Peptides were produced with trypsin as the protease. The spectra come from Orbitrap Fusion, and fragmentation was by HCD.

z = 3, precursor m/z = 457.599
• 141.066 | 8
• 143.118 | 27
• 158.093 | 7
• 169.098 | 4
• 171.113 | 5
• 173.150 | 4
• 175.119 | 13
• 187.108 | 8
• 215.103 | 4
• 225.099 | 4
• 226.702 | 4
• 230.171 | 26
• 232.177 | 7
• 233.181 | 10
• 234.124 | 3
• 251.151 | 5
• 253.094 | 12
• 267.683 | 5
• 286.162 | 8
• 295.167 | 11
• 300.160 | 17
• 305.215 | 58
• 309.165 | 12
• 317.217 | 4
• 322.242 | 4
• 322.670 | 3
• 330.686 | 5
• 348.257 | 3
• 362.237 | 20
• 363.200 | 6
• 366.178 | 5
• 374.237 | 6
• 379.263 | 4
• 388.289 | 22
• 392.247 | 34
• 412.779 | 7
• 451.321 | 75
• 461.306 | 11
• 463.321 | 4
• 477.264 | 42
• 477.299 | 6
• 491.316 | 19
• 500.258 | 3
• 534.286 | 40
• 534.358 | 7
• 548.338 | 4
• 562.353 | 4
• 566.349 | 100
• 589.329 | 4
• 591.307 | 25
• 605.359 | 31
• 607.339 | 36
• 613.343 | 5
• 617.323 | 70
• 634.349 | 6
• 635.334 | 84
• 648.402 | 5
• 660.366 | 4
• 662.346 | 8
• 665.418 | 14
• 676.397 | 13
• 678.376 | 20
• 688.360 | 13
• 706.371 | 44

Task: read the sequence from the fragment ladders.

A neutral mass of 1369.775 Da follows from the precursor at m/z 457.599 with charge 3+.

y series, read from the C-terminus, starting from water plus a proton (19.018):
y1 451.321: +432.303 = K(+304.21)
y2 566.349: +115.028 = D
y3 665.418: +99.069 = V
Gap from the last y ion to MH+: 705.36 = a gap that this step does not resolve

b series, read from the N-terminus, starting from a proton (1.007):
b1 362.237: +361.230 = G with the terminal +304.21
b2 477.264: +115.027 = D
b3 534.286: +57.022 = G
b4 635.334: +101.048 = T
b5 706.371: +71.037 = A
What is left from the last b ion to MH+ less water: 646.40 = a gap that this step does not resolve

Answer: the peptide is (tmtpro)-GDGTAVDK(tmtpro), with calculated mass 1369.770 Da.

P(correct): 99%
Peak identities: 451.321 [y1], 566.349 [y2], 665.418 [y3], 362.237 [b1], 477.264 [b2], 534.286 [b3], 635.334 [b4], 706.371 [b5], 548.338 [y2-H2O], 617.323 [b4-H2O], 688.360 [b5-H2O], 607.339 [a4], 678.376 [a5], 143.118 [int. AV-CO], 171.113 [int. AV], 187.108 [int. VD-CO], 215.103 [int. VD], 305.215 [whole tag]